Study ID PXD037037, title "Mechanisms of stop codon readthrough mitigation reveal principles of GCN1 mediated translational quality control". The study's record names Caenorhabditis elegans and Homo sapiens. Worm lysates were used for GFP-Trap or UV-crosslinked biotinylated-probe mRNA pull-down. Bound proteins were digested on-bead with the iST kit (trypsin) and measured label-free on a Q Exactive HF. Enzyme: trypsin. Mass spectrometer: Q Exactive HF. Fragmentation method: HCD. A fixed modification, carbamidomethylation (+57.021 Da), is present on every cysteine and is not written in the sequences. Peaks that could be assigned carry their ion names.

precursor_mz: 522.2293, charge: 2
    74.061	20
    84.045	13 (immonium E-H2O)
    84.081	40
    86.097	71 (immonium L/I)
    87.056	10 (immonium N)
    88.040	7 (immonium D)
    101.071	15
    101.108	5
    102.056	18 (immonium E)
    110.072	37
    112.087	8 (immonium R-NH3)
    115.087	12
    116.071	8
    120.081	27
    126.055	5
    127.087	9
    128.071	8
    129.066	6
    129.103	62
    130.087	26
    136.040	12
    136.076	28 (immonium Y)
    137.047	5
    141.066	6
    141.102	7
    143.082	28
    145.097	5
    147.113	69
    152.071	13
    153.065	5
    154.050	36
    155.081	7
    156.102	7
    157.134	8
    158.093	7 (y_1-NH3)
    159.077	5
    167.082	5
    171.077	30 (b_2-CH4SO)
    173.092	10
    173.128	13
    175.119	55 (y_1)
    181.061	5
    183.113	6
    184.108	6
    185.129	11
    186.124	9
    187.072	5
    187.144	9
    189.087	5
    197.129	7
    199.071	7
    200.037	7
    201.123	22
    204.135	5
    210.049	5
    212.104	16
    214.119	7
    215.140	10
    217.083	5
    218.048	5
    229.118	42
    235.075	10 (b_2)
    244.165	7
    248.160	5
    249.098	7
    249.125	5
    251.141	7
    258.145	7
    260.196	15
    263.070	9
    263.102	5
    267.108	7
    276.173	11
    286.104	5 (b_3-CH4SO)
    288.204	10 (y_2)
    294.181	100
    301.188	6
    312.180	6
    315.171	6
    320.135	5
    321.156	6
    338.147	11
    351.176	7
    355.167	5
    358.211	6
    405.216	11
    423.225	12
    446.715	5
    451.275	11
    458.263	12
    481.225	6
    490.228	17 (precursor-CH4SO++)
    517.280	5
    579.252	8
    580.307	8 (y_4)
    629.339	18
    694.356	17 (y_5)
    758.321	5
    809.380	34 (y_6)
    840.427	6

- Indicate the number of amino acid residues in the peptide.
  It contains 8 residues.

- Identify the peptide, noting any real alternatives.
  SM[+15.9949]DNEYLR (0.99)